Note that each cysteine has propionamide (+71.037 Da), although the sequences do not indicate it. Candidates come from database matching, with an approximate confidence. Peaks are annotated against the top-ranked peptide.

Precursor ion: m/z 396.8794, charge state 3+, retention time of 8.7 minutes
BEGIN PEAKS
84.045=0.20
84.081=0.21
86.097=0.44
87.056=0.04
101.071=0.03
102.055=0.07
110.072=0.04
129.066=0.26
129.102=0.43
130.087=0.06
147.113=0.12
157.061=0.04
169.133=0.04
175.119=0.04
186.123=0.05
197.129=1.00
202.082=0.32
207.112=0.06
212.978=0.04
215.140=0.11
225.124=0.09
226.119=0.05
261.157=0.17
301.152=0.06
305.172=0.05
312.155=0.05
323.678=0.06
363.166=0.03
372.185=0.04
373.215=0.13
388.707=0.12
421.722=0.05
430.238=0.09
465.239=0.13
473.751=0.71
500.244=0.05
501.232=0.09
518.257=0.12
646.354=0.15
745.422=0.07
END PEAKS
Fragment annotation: y1 +K = 147.113 | y2 +N = 261.157 | y4 +QE = 518.257 | y5 +K = 646.354 | y5 2+ = 323.678 | y6 +V = 745.422 | y6 2+ = 373.215 | y7 2+ +N = 430.238 | y8 2+ +S = 473.751 | y1-H2O = 129.102 | y1-NH3 = 130.087 | y3-H2O = 372.185 | y4-H2O = 500.244 | y4-NH3 = 501.232 | y7-NH3 2+ = 421.722 | y8-NH3 2+ = 465.239 | b2-H2O = 225.124 | b3-H2O = 312.155 | a1 = 102.055 | a2 = 215.140 | internal-SN = 202.082 | internal-SNV = 301.152 | imm. E-H2O = 84.045 | imm. K-NH3 = 84.081 | imm. L/I = 86.097 | imm. N = 87.056 | imm. Q = 101.071
Putative IDs:
1. EISNVKQENK: 99%
Modified residues: none
Theoretical neutral mass: 1187.6146 Da
Backbone bonds with an ion: 7 of 9
Protein's organism: Bos taurus

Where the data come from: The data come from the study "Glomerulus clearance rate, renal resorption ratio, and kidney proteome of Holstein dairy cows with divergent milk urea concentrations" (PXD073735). Taxon: Bos taurus. The peptides result from digestion with trypsin. MS instrument: Q Exactive HF.